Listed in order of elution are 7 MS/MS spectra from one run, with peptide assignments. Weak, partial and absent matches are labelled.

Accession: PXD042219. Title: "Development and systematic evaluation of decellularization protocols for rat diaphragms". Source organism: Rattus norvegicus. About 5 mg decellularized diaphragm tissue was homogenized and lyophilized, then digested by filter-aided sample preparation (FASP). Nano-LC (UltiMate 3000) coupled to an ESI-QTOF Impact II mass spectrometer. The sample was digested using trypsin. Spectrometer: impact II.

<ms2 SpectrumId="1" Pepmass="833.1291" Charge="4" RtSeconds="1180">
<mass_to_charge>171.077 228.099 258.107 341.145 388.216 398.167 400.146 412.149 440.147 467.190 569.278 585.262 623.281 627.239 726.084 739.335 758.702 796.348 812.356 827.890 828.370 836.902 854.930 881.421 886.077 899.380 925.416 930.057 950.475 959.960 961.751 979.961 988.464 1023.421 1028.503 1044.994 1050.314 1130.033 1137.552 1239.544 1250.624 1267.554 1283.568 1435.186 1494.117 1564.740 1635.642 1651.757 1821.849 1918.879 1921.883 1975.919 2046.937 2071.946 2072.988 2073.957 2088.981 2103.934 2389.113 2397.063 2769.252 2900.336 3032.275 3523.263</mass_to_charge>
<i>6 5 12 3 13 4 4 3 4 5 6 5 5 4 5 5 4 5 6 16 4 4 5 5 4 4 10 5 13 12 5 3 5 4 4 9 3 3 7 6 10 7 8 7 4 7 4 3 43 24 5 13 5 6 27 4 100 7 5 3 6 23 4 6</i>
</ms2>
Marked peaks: y10 950.475; y13 1250.624; y16 1564.740; y17 1651.757; y19 1821.849; y20 1918.879; y20^2+ 959.960; y21 1975.919; y21^2+ 988.464; y22 2088.981; y22^2+ 1044.994; y24^2+ 1137.552; y24^3+ 758.702; y25 2389.113; y31 2900.336; y21-NH3^2+ 979.961; y22-NH3 2071.946; y30-H2O 2769.252; internal-P[Oxidation]G 171.077; internal-P[Oxidation]GG 228.099; internal-GSP[Oxidation] 258.107; internal-P[Oxidation]GGP[Oxidation] 341.145; internal-P[Oxidation]GGP[Oxidation]G 398.167; internal-P[Oxidation]GND 400.146; internal-P[Oxidation]GNDGK 585.262
Best match: GMPGSP[Oxidation]GGP[Oxidation]GNDGKP[Oxidation]GPP[Oxidation]GSQGESGRP[Oxidation]GPP[Oxidation]GPSGPR (very low); else GMPGSP[Oxidation]GGP[Oxidation]GNDGKP[Oxidation]GPP[Oxidation]GSQGESGRPGPP[Oxidation]GP[Oxidation]SGPR (very low); else GMPGSP[Oxidation]GGP[Oxidation]GNDGKP[Oxidation]GPP[Oxidation]GSQGESGRPGPP[Oxidation]GPSGP[Oxidation]R (very low); else GMPGSP[Oxidation]GGP[Oxidation]GNDGKP[Oxidation]GPP[Oxidation]GSQGESGRPGP[Oxidation]P[Oxidation]GPSGPR (very low)

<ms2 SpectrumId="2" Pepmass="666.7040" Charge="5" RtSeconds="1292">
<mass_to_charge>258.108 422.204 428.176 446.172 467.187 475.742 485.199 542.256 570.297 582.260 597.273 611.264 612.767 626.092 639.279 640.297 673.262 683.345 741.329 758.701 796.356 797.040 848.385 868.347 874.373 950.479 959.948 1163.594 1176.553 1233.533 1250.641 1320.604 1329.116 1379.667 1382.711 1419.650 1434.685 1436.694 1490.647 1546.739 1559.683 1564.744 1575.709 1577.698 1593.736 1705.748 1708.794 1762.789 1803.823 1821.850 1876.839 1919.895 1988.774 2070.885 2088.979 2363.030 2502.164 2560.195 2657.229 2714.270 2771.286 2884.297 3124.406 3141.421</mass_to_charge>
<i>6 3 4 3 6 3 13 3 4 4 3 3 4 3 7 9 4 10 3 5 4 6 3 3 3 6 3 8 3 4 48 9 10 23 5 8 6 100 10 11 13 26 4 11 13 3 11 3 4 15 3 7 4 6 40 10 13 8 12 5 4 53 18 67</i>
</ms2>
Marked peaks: y6 570.297; y7 683.345; y10 950.479; y10^2+ 475.742; y12 1163.594; y13 1250.641; y14 1379.667; y15 1436.694; y16 1564.744; y18 1708.794; y19 1821.850; y20^2+ 959.948; y20^3+ 640.297; y22 2088.979; y24^3+ 758.701; y25^3+ 797.040; y27 2560.195; y28 2657.229; y28^2+ 1329.116; y29 2714.270; y30 2771.286; y31 2884.297; y34 3141.421; b5 446.172; b8 673.262; y15-NH3 1419.650; y16-H2O 1546.739; y19-H2O 1803.823; y28-NH3^2+ 1320.604; y34-NH3 3124.406; b17-H2O 1490.647; b20-H2O^2+ 874.373; b26-NH3 2363.030; internal-P[Oxidation]GS 258.108; internal-P[Oxidation]GSP[Oxidation]G 428.176; internal-P[Oxidation]GSP[Oxidation]GG 485.199
Best match: GMP[Oxidation]GSP[Oxidation]GGPGNDGKP[Oxidation]GPP[Oxidation]GSQGESGRP[Oxidation]GPP[Oxidation]GPSGPR (medium)

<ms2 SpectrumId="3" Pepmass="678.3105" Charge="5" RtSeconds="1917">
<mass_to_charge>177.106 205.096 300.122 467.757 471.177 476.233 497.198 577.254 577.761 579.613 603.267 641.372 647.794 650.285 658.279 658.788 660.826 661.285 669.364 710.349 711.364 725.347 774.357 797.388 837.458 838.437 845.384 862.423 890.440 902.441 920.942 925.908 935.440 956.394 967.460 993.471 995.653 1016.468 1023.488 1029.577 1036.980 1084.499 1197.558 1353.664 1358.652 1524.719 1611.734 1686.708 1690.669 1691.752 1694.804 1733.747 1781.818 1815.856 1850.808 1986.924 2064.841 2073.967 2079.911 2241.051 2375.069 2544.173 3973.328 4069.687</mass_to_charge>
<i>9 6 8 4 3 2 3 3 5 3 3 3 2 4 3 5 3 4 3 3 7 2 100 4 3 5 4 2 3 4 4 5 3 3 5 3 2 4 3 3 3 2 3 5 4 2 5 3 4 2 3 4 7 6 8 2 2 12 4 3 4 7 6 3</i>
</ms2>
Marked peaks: y4 476.233; y7 774.357; y8 845.384; y10 1016.468; y13^2+ 658.279; b2 205.096; b6 577.254; b10 890.440; b20 1815.856; b22^2+ 993.471; b23^2+ 1036.980; b24-H2O^2+ 1084.499; internal-GEP[Oxidation] 300.122
Best match: GFSGLDGAKGDTGPAGP[Oxidation]KGEP[Oxidation]GSP[Oxidation]GENGAP[Oxidation]GQM[Oxidation]GPR (very low); else GFSGLDGAKGDTGP[Oxidation]AGPKGEP[Oxidation]GSP[Oxidation]GENGAP[Oxidation]GQM[Oxidation]GPR (very low); else GFSGLDGAKGDTGPAGP[Oxidation]KGEP[Oxidation]GSP[Oxidation]GENGAP[Oxidation]GQMGP[Oxidation]R (very low); else GFSGLDGAKGDTGP[Oxidation]AGPKGEP[Oxidation]GSP[Oxidation]GENGAP[Oxidation]GQMGP[Oxidation]R (very low)

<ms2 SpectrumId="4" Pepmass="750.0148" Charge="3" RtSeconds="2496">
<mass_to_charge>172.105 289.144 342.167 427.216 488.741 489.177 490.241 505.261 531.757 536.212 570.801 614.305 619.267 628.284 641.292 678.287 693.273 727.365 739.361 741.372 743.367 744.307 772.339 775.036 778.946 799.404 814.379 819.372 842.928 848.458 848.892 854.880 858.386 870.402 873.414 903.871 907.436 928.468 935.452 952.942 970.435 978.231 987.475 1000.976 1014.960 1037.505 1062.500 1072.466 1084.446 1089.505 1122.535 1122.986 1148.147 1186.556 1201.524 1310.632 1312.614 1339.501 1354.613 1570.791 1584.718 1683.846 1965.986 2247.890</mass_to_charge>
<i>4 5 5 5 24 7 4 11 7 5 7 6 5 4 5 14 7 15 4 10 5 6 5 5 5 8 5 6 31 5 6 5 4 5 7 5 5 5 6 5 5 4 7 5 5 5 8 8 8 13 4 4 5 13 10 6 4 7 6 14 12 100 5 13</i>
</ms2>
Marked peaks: none made
Best match: unassigned

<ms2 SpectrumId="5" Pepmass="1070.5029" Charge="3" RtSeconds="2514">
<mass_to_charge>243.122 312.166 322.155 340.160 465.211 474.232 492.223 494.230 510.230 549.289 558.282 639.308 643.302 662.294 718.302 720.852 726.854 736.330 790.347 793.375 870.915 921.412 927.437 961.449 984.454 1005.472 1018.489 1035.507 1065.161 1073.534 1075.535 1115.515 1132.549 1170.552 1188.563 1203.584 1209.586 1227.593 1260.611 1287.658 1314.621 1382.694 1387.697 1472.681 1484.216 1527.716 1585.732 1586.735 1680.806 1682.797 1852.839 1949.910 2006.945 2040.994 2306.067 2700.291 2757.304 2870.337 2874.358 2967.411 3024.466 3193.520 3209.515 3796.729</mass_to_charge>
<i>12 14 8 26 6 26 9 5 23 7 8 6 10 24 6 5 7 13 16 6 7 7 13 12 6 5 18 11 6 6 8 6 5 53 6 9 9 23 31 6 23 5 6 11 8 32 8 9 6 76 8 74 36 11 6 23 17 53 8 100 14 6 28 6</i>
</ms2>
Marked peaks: y4 474.232; y6 662.294; y7 790.347; y11 1170.552; y12 1227.593; y13 1314.621; y15 1472.681; y16 1585.732; y16^2+ 793.375; y17 1682.797; y19 1852.839; y20 1949.910; y21 2006.945; y29 2700.291; y30 2757.304; y31 2870.337; y32 2967.411; y32^2+ 1484.216; y33 3024.466; b5 340.160; b7 510.230; b9 736.330; b13 1035.507; b14 1132.549; b15 1203.584; b16 1260.611; b19 1527.716; y12-H2O 1209.586; b5-H2O 322.155; b7-H2O 492.223; b9-H2O 718.302; b12-NH3 961.449; b14-NH3 1115.515; b18-H2O^2+ 726.854; a5 312.166; prec 3209.515; internal-PP[Oxidation]GPE 494.230; y16 isotope 1586.735
Best match: GGAGPP[Oxidation]GPEGGKGPAGPP[Oxidation]GPP[Oxidation]GTSGPP[Oxidation]GLQGMP[Oxidation]GER (medium)

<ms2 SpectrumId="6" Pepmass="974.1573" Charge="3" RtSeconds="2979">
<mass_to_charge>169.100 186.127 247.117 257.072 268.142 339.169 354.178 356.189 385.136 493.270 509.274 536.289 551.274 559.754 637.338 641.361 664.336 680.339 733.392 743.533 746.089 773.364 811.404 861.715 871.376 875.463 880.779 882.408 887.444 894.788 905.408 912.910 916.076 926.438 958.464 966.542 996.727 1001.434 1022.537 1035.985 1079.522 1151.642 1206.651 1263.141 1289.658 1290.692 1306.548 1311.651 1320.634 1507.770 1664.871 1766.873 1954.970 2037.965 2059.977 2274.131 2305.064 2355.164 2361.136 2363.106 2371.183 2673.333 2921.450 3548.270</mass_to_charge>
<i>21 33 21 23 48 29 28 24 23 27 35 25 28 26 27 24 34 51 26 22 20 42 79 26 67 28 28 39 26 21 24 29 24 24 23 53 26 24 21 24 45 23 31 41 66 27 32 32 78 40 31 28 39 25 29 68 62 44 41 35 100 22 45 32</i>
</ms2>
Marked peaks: none made
Best match: no peptide assigned

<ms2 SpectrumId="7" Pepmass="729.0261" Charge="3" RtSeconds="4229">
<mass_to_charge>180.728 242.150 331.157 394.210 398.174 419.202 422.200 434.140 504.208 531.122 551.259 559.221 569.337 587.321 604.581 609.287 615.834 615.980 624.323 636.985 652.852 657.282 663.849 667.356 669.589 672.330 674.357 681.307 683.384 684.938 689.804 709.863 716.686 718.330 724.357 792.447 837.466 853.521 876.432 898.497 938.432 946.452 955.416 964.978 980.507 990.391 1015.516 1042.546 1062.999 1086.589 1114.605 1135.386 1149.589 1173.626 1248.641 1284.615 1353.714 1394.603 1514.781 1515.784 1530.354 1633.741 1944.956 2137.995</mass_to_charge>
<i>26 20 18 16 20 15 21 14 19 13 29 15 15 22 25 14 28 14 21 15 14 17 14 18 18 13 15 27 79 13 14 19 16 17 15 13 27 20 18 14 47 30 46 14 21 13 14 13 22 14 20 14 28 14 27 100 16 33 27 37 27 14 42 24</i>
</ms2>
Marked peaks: none made
Best match: unidentified